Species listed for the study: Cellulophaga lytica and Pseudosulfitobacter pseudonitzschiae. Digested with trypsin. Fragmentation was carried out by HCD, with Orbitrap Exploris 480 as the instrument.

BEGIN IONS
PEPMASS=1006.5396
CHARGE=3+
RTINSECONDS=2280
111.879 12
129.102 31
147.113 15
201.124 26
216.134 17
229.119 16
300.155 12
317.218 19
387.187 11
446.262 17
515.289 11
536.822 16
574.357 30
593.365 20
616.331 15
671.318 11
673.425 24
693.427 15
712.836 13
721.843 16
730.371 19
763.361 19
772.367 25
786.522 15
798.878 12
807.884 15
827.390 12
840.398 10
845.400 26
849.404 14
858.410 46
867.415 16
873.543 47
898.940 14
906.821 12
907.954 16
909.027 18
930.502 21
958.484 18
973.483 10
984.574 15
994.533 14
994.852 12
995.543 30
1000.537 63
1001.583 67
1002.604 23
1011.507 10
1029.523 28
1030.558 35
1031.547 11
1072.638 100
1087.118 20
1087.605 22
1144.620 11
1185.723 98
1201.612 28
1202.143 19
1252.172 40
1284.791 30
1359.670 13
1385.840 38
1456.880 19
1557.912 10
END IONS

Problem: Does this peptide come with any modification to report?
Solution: No, nothing to report.

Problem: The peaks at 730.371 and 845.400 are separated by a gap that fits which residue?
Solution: The gap comes to 115.029. The residue that fits is aspartate (D), residue mass 115.027.

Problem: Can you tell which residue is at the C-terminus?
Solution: Lysine, K.

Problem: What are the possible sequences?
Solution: EVASKTNDLAGDGTTTATVLAQSIVKEGLK, secure

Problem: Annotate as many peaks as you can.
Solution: [(1072.638, "y10"), (1185.723, "y11"), (1000.537, "prec-18(3+)"), (873.543, "y8"), (858.410, "b18-18(2+)"), (1252.172, "y25(2+)"), (1385.840, "y13"), (1030.558, "y21(2+)"), (129.102, "y1-18"), (574.357, "y5"), (1284.791, "y12"), (1029.523, "b10"), (201.124, "a2"), (845.400, "b8"), (772.367, "b16-18(2+)"), (673.425, "y6"), (930.502, "y28(3+)"), (593.365, "y11(2+)"), (1087.118, "y22(2+)"), (730.371, "b7"), (1456.880, "y14"), (317.218, "y3"), (909.027, "y18(2+)"), (958.484, "b9"), (216.134, "int(SK)"), (446.262, "y4"), (229.119, "b2"), (907.954, "b19-18(2+)"), (721.843, "b15-18(2+)"), (867.415, "b18(2+)"), (536.822, "y10(2+)"), (616.331, "b6"), (147.113, "y1"), (984.574, "y9-17"), (807.884, "b17-18(2+)"), (693.427, "y13(2+)"), (300.155, "b3"), (906.821, "y27(3+)"), (827.390, "b8-18"), (387.187, "b4"), (515.289, "b5"), (671.318, "b14-18(2+)"), (1144.620, "y23(2+)"), (973.483, "b20(2+)"), (1557.912, "y15"), (1011.507, "b10-18")]